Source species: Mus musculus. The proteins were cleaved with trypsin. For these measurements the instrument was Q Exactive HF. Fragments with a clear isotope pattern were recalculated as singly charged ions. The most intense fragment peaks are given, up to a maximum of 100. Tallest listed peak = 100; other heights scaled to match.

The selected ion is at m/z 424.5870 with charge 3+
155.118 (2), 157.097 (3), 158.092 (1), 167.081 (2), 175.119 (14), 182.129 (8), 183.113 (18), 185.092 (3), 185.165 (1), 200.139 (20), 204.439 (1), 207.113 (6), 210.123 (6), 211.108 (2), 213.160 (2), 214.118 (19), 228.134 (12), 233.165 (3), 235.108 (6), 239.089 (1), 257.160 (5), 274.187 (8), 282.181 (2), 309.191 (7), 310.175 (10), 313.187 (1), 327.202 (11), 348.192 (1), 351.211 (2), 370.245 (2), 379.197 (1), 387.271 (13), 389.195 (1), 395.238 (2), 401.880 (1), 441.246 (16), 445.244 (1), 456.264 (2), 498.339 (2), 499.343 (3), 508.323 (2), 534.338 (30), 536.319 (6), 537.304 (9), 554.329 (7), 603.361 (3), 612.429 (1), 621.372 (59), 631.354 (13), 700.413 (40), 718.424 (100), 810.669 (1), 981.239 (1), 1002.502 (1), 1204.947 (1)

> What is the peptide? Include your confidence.
#1 QVVNIPSFIVR, probability 99%

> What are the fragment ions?
157.097 int PS-CO
158.092 y1-NH3
167.081 int PS-H2O
175.119 y1
185.092 int PS
185.165 int IV-CO
200.139 a2
207.113 int SF-CO
210.123 b2-H2O
211.108 b2-NH3
213.160 int IV
214.118 int VN
228.134 b2
235.108 int SF
257.160 y2-NH3
274.187 y2
309.191 b3-H2O
310.175 b3-NH3
313.187 int VVN
327.202 b3
348.192 int SFI
370.245 y3-NH3
387.271 y3
441.246 b4
445.244 int IPSF
534.338 y4
536.319 b5-H2O
537.304 b5-NH3
554.329 b5
603.361 y5-H2O
621.372 y5
700.413 y6-H2O
718.424 y6

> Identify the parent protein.
Small ribosomal subunit protein uS4 (Rps9, Q6ZWN5), residues 140 to 150.